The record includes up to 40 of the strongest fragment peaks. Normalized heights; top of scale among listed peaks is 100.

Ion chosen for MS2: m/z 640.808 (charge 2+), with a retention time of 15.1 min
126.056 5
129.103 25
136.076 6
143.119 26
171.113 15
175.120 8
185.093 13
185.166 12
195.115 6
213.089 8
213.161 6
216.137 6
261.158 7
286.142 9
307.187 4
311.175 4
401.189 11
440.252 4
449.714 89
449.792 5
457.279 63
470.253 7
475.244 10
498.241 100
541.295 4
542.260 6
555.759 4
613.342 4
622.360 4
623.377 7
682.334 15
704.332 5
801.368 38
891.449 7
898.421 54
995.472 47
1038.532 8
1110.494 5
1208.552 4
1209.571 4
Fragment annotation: 143.119 is a2, 171.113 is b2, 175.120 is y1, 185.093 is internal DP-CO, 195.115 is internal PP, 213.089 is internal DP, 286.142 is b3, 401.189 is y6++, 449.714 is y7++, 475.244 is y3, 498.241 is y8++, 555.759 is y9++, 801.368 is y6, 898.421 is y7, 995.472 is y8, 1110.494 is y9, 1209.571 is y10
ID: AVDPPPNDWNR
Estimated confidence: 99%
Modifications: none; Theoretical neutral mass: 1279.5945 Da; Matched intensity: 67%; Cleavages seen: 7 of 10; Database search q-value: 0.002; Source protein: Papain cysteine protease (DEACI_0557, A0A8S0XBP0); Residues: 121-131; Taxon: Acididesulfobacillus acetoxydans; Neutral mass: 1279.601 Da

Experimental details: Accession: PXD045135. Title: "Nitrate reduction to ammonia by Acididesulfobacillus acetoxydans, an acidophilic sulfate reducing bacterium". Derived from Acididesulfobacillus acetoxydans. Experimental condition: strain: DSM 29876; material: cells; medium: anoxic basal medium with glycerol and yeast extract; time: mid-exponential phase; treatment: sulfate as electron acceptor (20 mM sulfate). Protein cleavage by trypsin. The measurements used Orbitrap Exploris 480 as the mass spectrometer and HCD for fragmentation.